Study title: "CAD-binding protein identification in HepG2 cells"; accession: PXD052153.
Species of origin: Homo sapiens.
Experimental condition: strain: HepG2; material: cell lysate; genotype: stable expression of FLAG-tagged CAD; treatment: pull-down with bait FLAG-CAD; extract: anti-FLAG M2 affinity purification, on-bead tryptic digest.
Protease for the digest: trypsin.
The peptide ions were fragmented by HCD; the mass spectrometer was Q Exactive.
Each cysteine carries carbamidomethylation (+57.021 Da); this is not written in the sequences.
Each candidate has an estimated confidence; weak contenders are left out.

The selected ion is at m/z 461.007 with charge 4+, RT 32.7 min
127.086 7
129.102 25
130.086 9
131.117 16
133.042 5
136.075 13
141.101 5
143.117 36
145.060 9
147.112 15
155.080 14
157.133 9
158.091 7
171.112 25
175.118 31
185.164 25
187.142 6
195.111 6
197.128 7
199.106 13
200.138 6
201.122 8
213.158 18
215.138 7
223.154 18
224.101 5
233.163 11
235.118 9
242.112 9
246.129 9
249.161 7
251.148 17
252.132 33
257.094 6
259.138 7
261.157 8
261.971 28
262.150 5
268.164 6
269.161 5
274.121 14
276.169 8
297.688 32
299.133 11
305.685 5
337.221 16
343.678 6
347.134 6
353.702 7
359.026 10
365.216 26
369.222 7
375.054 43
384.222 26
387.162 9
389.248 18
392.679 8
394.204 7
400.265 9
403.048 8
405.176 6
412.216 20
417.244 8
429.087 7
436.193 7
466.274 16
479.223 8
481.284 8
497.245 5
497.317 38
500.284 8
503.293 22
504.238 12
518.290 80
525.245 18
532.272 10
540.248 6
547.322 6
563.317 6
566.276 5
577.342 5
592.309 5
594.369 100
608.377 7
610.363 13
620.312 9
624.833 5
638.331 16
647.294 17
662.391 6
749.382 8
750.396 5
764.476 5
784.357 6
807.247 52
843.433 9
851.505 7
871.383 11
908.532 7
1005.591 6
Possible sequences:
1) LCPPGIPTPGSGLPPPRK (prob. 99%)
Mods: only the fixed ones; Monoisotopic mass: 1840.0029 Da; Intensity explained: 33%; Cleavages seen: 11 of 17; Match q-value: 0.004; Protein match: Multifunctional protein CAD (CAD, P27708); Protein positions: 378-395; Measured neutral mass: 1839.999 Da
Fragment annotation: y1-H2O = 129.102, y1-NH3 = 130.086, imm. C(cam) = 133.042, y1 = 147.112, internal-PGS-H2O = 224.101, internal-PGS = 242.112, a2 = 246.129, y4++ = 249.161, internal-PPG = 252.132, internal-PGI = 268.164, b2 = 274.121, y5++ = 297.688, internal-PGSG = 299.133, internal-PPGI = 365.216, y3 = 400.265, internal-PGSGL = 412.216, y4 = 497.317, y10++ = 503.293, b5 = 525.245, internal-PPGIPT = 563.317, y5-NH3 = 577.342, y5 = 594.369, b6 = 638.331, y7 = 764.476, y8 = 851.505, y9 = 908.532